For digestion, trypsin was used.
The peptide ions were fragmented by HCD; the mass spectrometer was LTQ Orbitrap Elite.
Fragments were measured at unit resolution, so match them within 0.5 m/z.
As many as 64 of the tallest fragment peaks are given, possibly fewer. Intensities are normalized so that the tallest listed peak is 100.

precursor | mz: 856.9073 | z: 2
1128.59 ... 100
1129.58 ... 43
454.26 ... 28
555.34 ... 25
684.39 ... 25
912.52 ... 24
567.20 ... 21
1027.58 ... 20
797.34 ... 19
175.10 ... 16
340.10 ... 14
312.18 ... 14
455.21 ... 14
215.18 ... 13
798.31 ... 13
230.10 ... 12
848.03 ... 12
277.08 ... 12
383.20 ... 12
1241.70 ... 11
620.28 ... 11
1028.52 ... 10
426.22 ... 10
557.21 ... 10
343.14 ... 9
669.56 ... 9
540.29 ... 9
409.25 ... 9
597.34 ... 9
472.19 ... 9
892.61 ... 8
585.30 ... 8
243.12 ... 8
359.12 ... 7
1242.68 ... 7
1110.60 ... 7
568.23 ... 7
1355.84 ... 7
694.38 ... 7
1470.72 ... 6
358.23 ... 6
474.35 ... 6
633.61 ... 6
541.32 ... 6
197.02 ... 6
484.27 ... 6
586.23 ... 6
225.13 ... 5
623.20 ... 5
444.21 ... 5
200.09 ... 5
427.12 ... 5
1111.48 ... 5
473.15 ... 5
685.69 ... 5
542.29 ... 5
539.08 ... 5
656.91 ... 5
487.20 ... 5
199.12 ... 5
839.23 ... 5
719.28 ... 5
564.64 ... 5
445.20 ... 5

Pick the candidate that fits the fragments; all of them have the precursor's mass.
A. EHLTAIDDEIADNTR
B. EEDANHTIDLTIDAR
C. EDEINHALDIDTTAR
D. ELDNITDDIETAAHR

(D)
Matching the b and y ions to the spectrum gives 3 for A, 6 for B, 4 for C and 18 for D.

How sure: 99%
Explained peaks:
175.10 → y1
215.18 → a2
225.13 → b2-H2O
243.12 → b2
312.18 → y2
340.10 → b3-H2O
358.23 → b3
383.20 → y3
444.21 → a4
454.26 → y4 or b4-H2O
472.19 → b4
555.34 → y5
567.20 → b5-H2O
585.30 → b5
669.56 → y12-H2O(2+)
684.39 → y6
797.34 → y7
848.03 → prec-H2O(2+)
912.52 → y8
1027.58 → y9
1028.52 → y9+i
1110.60 → y10-H2O
1128.59 → y10
1129.58 → y10+i
1241.70 → y11
1470.72 → y13